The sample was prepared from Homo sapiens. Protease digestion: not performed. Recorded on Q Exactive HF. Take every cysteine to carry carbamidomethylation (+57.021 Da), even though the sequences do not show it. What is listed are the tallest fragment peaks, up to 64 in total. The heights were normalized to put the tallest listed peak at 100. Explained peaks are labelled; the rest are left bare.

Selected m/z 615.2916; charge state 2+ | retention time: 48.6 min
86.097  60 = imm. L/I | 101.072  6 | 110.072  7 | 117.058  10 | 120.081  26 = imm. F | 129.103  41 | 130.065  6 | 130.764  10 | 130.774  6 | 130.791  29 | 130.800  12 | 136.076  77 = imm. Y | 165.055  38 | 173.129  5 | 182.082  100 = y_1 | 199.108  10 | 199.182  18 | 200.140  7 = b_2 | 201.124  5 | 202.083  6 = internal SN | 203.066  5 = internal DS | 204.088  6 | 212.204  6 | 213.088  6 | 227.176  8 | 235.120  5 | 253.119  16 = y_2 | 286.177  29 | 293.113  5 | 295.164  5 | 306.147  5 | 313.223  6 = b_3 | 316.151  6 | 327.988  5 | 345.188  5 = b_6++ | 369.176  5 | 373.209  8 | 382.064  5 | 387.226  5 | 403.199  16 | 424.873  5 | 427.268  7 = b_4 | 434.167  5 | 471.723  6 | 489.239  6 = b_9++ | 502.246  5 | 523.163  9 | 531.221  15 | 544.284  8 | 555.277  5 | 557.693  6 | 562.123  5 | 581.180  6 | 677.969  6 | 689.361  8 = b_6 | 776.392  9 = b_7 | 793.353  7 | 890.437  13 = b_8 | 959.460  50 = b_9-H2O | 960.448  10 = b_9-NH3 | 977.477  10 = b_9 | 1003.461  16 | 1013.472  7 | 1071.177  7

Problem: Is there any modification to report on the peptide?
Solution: Nope.

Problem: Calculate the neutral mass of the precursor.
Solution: With 1.00728 as the proton mass, (m/z − 1.00728) × 2 = 1228.569 Da.

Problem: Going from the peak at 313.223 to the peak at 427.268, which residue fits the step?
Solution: The gap amounts to 114.045; the matching residue is asparagine (N) at residue mass 114.043.

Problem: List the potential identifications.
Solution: AKINFDSNSAY
Estimated confidence: 0.99

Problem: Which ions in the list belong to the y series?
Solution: y1 and y2.

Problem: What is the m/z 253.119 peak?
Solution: That peak, m/z 253.119, is y_2: the last 2 residues (AY), charge 1+.